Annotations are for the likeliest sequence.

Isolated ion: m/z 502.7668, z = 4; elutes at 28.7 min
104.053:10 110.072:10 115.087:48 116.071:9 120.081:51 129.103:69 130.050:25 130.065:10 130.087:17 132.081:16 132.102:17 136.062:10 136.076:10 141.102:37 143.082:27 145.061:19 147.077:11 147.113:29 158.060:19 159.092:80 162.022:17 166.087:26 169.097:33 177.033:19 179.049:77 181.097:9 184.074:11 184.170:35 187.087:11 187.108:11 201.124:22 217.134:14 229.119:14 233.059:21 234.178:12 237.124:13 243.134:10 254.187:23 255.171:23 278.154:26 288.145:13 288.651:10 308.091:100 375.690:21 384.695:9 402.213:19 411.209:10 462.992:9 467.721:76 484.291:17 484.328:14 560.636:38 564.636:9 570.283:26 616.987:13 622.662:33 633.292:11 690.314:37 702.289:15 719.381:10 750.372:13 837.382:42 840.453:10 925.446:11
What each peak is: imm M at 104.053, a2 at 115.087, imm F at 120.081, y1-H2O at 129.103, y1-NH3 at 130.087, b2 at 143.082, y1 at 147.113, imm W at 159.092, y2 at 278.154, y16^3 at 560.636, y17^3 at 622.662, y13^2 at 719.381, y7-NH3 at 837.382, y16^2 at 840.453, y8 at 925.446
Top hit: AAWGGKAANKKATQEAFMK (strong, 90%)
Modified residues: none
Explained intensity: 33%
Bonds covered: 6 of 18
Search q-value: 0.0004
Taxon: Mus musculus
Order not fixed by the main ion series: G4-K6, A7-K11, A12-F17

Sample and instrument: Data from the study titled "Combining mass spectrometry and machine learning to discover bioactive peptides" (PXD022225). The sample originates from Mus musculus. Note that the peptides were measured with no protease digestion. The peptide ions were fragmented by HCD.